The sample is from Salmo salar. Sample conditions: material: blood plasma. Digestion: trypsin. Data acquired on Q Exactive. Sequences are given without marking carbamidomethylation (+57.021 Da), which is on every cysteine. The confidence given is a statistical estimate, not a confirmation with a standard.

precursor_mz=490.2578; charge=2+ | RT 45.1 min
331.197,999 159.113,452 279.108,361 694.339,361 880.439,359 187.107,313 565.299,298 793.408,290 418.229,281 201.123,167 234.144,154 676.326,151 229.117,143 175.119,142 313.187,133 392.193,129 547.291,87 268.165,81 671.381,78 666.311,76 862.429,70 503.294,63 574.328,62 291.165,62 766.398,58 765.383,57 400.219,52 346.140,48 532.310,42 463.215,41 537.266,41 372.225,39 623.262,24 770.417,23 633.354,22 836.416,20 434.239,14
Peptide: VSVEFSPSK
Confidence in the match: 0.99
Bond coverage: 7 of 8 | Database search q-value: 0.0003 | Order taken from the database: S8-K9
Annotated peaks: 159.11 a2; 187.11 b2; 201.12 internal-VE-28; 229.12 internal-VE; 234.14 y2; 268.17 b3-18; 313.19 y3-18; 331.20 y3; 400.22 y4-18; 418.23 y4; 463.22 internal-SVEF; 547.29 y5-18; 565.30 y5; 676.33 y6-18; 694.34 y6; 793.41 y7; 862.43 y8-18; 880.44 y8